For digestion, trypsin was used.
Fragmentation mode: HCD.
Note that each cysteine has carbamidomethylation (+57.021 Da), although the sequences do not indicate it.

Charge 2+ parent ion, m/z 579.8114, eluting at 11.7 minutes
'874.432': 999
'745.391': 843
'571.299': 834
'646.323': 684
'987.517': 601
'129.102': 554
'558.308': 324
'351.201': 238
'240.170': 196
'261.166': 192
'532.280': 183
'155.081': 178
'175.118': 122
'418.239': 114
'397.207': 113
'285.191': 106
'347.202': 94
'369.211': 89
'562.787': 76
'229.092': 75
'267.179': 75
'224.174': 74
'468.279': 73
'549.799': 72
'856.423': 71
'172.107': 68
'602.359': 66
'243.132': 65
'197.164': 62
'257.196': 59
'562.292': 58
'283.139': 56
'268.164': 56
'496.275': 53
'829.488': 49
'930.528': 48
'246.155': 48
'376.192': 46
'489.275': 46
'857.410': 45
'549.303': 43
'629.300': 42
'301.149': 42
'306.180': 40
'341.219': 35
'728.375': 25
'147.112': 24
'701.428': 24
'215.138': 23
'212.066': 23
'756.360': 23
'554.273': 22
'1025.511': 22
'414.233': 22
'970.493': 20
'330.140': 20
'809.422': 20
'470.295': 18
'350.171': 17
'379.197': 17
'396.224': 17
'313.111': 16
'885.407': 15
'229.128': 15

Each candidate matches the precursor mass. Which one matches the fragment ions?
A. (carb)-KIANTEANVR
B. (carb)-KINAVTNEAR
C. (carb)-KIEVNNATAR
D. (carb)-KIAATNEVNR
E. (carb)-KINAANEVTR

C, i.e. (carb)-KIEVNNATAR. Totals of matched b and y ions: 5 for A, 6 for B, 12 for C, 5 for D and 5 for E.

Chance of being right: 99%
Fragment ions: 172.107 (b_1), 175.118 (y_1), 215.138 (IE-CO internal), 229.092 (NN internal), 229.128 (y_2-NH3), 243.132 (IE internal), 246.155 (y_2), 257.196 (a_2), 267.179 (b_2-H2O), 268.164 (b_2-NH3), 285.191 (b_2), 347.202 (y_3), 396.224 (b_3-H2O), 397.207 (b_3-NH3), 414.233 (b_3), 418.239 (y_4), 496.275 (b_4-NH3), 532.280 (y_5), 571.299 (parent-NH3²⁺), 629.300 (y_6-NH3), 646.323 (y_6), 745.391 (y_7), 856.423 (y_8-H2O), 857.410 (y_8-NH3), 874.432 (y_8), 970.493 (y_9-NH3), 987.517 (y_9)